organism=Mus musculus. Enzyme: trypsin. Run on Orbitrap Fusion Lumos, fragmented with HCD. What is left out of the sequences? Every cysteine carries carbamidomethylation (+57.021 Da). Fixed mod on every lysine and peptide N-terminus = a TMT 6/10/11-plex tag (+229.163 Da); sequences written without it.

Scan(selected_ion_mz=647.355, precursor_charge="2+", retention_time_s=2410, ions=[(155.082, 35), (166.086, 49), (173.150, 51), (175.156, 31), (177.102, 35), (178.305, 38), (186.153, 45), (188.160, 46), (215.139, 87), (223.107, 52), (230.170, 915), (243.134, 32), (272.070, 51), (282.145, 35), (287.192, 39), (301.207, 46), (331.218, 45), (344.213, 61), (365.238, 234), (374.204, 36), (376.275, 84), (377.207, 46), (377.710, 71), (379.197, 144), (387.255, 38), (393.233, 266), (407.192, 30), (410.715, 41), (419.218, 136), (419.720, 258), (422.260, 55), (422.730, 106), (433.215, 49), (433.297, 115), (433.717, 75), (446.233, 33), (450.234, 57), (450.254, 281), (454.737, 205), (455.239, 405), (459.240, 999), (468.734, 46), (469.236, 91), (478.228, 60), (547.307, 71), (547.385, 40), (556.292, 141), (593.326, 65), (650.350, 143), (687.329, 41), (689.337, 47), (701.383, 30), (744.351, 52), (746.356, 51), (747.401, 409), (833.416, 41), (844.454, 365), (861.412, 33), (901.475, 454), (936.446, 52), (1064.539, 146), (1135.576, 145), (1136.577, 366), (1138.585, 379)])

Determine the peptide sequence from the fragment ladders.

The precursor at m/z 647.355, charge 2+, has a neutral mass of 1292.695 Da.

y ions: C-terminus first, starting mass water plus a proton (19.018):
y1 376.275: +357.257 = K(+229.16)
y2 433.297: +57.022 = G
y3 593.326: +160.029 = C(+57.02)
y4 650.350: +57.024 = G
y5 747.401: +97.051 = P
y6 844.454: +97.053 = P
y7 901.475: +57.021 = G
Taking the last y ion from MH+ leaves 392.23 = Y with the terminal +229.16

Reading from the N-terminal end, the b series starts at a proton (1.007):
b1 393.233: +392.226 = Y with the terminal +229.16
b2 450.254: +57.021 = G
b3 547.307: +97.053 = P
b5 701.383: +154.076 = maybe G + P; order not shown
b6 861.412: +160.029 = C(+57.02)
From the last b ion to the whole peptide (MH+ - H2O): 414.28 = maybe G + K(+229.16); order not shown

We match the spectrum to YGPPGCGK, calculated mass 1292.695 Da.

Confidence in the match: 99%
Fragment matches: tag ion at 230.170, a1 at 365.238, y5^2 at 374.204, y1 at 376.275, b1 at 393.233, a2 at 422.260, y6^2 at 422.730, y2 at 433.297, b2 at 450.254, b3 at 547.307, y3 at 593.326, y4 at 650.350, b5 at 701.383, y5 at 747.401, a6 at 833.416, y6 at 844.454, b6 at 861.412, y7 at 901.475